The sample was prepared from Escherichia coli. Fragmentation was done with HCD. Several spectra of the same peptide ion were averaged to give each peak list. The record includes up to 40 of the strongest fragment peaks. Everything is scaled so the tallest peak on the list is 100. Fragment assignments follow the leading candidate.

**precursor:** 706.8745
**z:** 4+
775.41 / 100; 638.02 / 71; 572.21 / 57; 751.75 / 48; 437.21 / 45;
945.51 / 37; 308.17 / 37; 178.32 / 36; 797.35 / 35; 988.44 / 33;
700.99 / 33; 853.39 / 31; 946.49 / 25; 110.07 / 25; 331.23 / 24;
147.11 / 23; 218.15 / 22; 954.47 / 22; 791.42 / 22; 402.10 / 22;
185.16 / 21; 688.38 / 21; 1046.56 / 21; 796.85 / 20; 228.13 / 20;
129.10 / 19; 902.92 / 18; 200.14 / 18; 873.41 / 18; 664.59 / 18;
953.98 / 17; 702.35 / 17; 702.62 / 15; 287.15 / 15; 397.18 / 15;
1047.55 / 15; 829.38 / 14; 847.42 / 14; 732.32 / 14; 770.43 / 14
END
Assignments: y1 +K = 147.11; y2 +A = 218.15; y3 +I = 331.23; y6 +ELD = 688.38; y7 +S = 775.41; y9 +GI = 945.51; y10 +T = 1046.56; y17^3 = 638.02; y20^3 +ILD = 751.75; b3 +VAH = 308.17; b4 +E = 437.21; b5 +C(+31.99) = 572.21; y1-18 = 129.10; y2-18 = 200.14; HEC(+31.99) internal = 402.10; Imm-H = 110.07; y10 M+1 = 1047.55
Assignment: VAHEC(+31.99)ILDIRPLKEETGISELDIAK
Probability: 0.90
Not ruled out: none in contention
PTMs: dioxidation on C5
Chemical formula: C122H206N32O42S
Intensity explained: 55%
Source protein: Glycine dehydrogenase (decarboxylating) (gcvP, P33195)
Residues: 811-835
Stretches of unproven order: V1-H3, I6-D8, I9-E15, G17-I18, E20-D22